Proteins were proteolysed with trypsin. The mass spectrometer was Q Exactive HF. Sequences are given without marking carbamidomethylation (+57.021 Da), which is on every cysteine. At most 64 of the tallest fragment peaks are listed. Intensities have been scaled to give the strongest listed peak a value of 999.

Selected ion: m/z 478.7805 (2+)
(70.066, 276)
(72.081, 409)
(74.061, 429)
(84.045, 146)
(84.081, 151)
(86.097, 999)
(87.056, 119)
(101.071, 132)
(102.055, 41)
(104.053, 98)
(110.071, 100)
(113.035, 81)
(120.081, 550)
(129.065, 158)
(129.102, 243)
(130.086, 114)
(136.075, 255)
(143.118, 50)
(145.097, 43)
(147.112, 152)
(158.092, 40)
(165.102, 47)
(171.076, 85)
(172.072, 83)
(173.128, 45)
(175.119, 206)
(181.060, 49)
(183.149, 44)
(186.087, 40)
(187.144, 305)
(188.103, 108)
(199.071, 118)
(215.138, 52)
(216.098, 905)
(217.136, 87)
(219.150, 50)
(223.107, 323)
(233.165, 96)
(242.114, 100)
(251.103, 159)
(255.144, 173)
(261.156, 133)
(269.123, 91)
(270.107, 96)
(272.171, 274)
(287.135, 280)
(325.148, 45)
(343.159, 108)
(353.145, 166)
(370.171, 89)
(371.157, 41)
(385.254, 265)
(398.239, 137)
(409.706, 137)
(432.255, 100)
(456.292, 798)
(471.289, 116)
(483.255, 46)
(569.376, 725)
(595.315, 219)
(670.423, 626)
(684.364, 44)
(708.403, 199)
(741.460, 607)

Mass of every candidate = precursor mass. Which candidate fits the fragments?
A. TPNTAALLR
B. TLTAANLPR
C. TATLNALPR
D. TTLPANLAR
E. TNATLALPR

Final answer: E, TNATLALPR. Counting the matched b and y ions gives 1 for A, 4 for B, 4 for C, 1 for D and 9 for E.

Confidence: secure
Annotated peaks: [(175.119, "y1"), (272.171, "y2"), (385.254, "y3"), (456.292, "y4"), (569.376, "y5"), (670.423, "y6"), (741.460, "y7"), (216.098, "b2"), (287.135, "b3"), (158.092, "y1-NH3"), (255.144, "y2-NH3"), (199.071, "b2-NH3"), (269.123, "b3-H2O"), (270.107, "b3-NH3"), (370.171, "b4-H2O"), (371.157, "b4-NH3"), (483.255, "b5-H2O"), (74.061, "a1"), (188.103, "a2"), (186.087, "internal NA"), (187.144, "internal TL-CO"), (215.138, "internal TL"), (70.066, "immonium P"), (86.097, "immonium L/I"), (87.056, "immonium N")]